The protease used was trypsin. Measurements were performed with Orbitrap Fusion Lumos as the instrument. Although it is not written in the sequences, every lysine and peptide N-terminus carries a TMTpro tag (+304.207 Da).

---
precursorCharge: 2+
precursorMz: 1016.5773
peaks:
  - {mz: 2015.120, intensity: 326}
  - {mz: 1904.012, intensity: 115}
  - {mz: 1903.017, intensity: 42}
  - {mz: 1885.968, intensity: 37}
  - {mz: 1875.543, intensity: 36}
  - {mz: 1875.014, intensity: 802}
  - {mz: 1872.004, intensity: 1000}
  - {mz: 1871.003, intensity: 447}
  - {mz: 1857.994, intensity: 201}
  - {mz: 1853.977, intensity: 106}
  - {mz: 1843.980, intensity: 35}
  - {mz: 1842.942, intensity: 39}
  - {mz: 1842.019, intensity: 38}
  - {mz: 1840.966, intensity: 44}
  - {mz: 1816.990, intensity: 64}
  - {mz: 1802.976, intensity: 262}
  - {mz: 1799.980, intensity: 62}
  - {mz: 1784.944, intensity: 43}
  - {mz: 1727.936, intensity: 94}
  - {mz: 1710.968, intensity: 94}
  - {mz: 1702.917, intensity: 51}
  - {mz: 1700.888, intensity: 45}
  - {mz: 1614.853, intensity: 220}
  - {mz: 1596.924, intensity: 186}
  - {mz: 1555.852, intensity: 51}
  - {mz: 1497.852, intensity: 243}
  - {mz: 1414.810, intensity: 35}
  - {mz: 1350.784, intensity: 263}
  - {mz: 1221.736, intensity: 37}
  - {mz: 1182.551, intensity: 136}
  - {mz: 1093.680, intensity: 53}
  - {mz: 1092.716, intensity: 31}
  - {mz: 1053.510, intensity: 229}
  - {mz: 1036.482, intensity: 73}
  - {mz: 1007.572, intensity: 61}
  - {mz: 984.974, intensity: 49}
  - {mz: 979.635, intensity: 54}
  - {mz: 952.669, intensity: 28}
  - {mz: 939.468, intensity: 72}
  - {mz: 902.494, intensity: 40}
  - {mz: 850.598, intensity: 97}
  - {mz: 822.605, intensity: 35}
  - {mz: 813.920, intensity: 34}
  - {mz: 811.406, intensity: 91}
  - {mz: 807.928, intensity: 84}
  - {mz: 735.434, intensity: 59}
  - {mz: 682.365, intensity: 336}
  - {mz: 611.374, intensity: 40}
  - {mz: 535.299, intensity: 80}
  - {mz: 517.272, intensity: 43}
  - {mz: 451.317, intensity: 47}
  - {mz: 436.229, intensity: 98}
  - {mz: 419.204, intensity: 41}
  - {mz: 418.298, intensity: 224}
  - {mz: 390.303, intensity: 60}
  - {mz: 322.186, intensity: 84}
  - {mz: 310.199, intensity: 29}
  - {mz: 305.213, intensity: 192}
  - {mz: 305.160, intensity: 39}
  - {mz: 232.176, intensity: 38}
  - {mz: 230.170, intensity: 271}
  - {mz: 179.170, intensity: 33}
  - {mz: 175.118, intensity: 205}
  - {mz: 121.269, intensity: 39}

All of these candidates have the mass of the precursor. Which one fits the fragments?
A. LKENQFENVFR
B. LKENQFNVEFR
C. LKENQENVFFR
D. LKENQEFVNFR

Result: D, LKENQEFVNFR. A count of matched b and y ions gives 17 for A, 15 for B, 17 for C and 21 for D.

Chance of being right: 99%
Peaks accounted for:
ion	m/z
y1+	175.118
y2-NH3+	305.160
cleaved tag	305.213
y2+	322.186
a1+	390.303
b1+	418.298
y3-NH3+	419.204
y3+	436.229
y4+	535.299
b5++	611.374
y5+	682.365
y10++	807.928
y6+	811.406
a2+	822.605
b2+	850.598
y7+	939.468
b3+	979.635
precursor-H2O++	1007.572
y8-NH3+	1036.482
y8+	1053.510
b4+	1093.680
y9+	1182.551
b5+	1221.736
b6+	1350.784
b7+	1497.852
b8+	1596.924
y10+	1614.853
b9+	1710.968